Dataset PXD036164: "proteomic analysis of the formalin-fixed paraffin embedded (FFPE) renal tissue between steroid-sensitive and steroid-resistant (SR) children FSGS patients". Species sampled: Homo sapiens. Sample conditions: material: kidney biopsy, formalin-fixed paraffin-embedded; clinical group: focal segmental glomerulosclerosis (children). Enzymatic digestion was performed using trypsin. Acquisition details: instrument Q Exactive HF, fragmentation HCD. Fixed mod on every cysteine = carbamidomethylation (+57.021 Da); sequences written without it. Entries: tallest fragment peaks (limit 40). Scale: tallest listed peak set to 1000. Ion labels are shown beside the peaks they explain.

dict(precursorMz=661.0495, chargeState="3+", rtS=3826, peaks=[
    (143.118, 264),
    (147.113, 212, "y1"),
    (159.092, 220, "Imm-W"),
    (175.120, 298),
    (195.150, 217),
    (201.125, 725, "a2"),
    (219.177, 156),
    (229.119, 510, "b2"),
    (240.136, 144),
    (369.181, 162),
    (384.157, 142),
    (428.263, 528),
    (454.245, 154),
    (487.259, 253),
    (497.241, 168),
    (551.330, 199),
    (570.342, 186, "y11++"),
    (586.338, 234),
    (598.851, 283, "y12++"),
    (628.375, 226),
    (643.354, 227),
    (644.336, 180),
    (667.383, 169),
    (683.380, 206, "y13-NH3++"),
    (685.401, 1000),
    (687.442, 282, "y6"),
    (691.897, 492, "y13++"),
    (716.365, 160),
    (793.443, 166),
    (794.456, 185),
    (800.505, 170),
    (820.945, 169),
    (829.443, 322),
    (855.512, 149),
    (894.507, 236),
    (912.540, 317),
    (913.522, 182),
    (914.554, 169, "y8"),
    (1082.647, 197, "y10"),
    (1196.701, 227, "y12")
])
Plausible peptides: {"DLLGTVWGGPANLEAIAK[Dimethyl]K": "doubtful"}
Observed mass: 1980.127 Da